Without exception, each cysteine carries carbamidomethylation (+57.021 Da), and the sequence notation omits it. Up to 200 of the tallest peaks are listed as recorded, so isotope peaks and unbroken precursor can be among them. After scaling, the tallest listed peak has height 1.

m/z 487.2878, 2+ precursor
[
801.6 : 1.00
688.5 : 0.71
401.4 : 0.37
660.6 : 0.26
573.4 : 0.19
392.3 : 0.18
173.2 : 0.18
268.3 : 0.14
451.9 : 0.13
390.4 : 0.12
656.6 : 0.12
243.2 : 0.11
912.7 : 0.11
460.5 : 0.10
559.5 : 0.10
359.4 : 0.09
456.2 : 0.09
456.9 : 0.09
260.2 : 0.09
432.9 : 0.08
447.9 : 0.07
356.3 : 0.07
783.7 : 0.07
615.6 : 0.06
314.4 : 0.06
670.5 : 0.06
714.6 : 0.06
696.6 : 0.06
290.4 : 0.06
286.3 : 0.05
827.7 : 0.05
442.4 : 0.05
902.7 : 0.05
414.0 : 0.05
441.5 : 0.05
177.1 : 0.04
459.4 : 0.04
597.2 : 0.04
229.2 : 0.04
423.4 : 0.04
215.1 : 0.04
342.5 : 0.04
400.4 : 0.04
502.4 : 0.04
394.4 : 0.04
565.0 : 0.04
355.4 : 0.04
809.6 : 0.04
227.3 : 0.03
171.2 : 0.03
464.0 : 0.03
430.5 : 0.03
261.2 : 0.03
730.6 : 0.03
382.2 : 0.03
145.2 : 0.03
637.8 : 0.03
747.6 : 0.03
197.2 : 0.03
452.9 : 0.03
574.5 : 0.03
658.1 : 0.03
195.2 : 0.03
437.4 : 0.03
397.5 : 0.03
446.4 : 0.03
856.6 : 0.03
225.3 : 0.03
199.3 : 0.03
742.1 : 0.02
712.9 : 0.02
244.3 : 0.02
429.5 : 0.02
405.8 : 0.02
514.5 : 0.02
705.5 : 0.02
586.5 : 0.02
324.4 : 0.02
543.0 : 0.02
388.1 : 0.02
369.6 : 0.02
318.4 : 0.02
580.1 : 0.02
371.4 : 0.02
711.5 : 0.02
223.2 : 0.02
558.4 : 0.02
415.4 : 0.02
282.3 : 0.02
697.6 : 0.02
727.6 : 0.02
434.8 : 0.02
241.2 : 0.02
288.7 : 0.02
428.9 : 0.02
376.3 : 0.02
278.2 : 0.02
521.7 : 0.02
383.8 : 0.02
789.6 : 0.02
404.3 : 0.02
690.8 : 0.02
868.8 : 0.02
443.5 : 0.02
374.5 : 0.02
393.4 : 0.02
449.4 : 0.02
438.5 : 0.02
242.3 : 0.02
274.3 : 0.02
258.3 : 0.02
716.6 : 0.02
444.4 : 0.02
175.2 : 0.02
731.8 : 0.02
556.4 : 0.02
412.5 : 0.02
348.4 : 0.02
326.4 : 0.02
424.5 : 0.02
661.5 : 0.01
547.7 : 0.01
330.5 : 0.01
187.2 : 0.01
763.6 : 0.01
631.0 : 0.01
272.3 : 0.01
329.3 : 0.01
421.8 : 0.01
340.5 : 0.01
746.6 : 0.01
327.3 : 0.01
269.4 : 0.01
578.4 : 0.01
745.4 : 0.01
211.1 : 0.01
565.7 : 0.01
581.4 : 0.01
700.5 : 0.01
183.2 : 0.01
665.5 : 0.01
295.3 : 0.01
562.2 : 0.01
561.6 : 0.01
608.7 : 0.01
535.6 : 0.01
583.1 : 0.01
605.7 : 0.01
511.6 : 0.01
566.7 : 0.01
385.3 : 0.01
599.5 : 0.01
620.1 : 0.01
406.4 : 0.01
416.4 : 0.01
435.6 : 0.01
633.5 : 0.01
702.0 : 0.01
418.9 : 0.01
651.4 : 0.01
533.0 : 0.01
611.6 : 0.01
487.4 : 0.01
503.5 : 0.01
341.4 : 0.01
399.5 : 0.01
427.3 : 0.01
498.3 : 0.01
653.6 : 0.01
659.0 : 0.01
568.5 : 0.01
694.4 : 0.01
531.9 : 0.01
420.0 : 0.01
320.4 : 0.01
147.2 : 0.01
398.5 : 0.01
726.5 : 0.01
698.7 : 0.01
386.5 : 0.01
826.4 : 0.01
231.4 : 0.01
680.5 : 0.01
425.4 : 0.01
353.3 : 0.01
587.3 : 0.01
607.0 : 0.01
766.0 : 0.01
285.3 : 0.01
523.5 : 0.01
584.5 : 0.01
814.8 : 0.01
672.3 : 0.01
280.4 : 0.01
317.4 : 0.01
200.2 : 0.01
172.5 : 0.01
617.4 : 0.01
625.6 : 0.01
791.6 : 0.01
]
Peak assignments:
260.2 → y2 +LK
359.4 → y3 +V
573.4 → y5 +TL
688.5 → y6 +D
801.6 → y7 +L
902.7 → y8 +T
451.9 → y8++
173.2 → b2 +AT
286.3 → b3 +L
502.4 → b5 +DT
714.6 → b7 +LV
827.7 → b8 +L
243.2 → y2-NH3
670.5 → y6-H2O
783.7 → y7-H2O
392.3 → y7-H2O++
268.3 → b3-H2O
696.6 → b7-H2O
809.6 → b8-H2O
145.2 → a2
401.4 → b4 or y7++
503.5 → b5 isotope
574.5 → y5 isotope
697.6 → b7-H2O isotope
Suggested sequence: ATLDTLVLK (prob. 0.99)
PTMs: none | Molecular formula: C44H80N10O14 | Calculated mass: 972.5855 Da | Precursor error: -25.1 ppm | Matched intensity: 46% | Bond coverage: 8 of 8 | From protein: Leucine-rich alpha-2-glycoprotein (LRG1, P02750) | Position in protein: 140-148 | Taxon: Homo sapiens | Observed mass: 972.561 Da | Peptide ends: one end was not made by the enzyme | Residues the ladder does not order: none

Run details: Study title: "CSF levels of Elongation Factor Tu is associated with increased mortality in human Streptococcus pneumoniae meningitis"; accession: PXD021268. Organism: Homo sapiens. The protease here was trypsin. Fragmentation by CID; spectra measured on LTQ Orbitrap. Expect fragment mass errors of up to 0.5 m/z.